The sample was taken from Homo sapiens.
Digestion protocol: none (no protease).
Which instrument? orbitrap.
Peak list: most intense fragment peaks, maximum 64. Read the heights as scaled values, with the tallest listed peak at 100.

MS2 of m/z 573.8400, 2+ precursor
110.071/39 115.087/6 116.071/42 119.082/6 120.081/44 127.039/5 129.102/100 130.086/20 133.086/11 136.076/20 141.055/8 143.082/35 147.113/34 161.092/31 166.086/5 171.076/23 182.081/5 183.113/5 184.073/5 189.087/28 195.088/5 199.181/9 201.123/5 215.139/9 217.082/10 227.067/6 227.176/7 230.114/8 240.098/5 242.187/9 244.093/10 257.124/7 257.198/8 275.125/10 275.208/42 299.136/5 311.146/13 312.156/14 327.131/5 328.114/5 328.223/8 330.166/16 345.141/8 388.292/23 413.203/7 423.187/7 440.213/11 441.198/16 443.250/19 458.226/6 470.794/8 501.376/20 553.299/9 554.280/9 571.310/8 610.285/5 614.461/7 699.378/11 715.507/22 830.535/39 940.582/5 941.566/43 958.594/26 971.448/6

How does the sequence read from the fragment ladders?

Charge 2+ and m/z 573.8400 put the neutral mass of the precursor at 1145.665 Da.

Take water plus a proton (19.018) as the start and read the y series from the C-terminus:
y1 147.113: +128.095 = K
y2 275.208: +128.095 = K
y3 388.292: +113.084 = L/I
y4 501.376: +113.084 = L/I
y5 614.461: +113.085 = L/I
y6 715.507: +101.046 = T
y7 830.535: +115.028 = D
y8 958.594: +128.059 = Q
MH+ minus the last y ion: 188.08 = a gap, perhaps G + M, or S + T

Result: <188.08>QDTLLLKK, incomplete where a mass is shown. Leu and Ile weigh the same, so both are written L.

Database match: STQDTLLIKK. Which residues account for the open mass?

188.08 Da is ST, whose residues add up to 188.080.
The whole peptide comes to 1145.666 Da, against 1145.665 measured.

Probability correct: 99%
Labelled peaks:
- 129.102: y1-H2O
- 941.566: y8-NH3
- 275.208: y2
- 830.535: y7
- 147.113: y1
- 161.092: a2
- 189.087: b2
- 958.594: y8
- 388.292: y3
- 171.076: b2-H2O
- 715.507: y6
- 130.086: y1-NH3
- 501.376: y4
- 443.250: internal DTLL
- 330.166: internal DTL
- 312.156: internal DTL-H2O
- 257.198: y2-H2O
- 328.223: internal TLL
- 345.141: internal TQD
- 470.794: y8-H2O++
- 614.461: y5
- 458.226: internal QDTL
- 327.131: internal TQD-H2O
- 940.582: y8-H2O
- 299.136: b3-H2O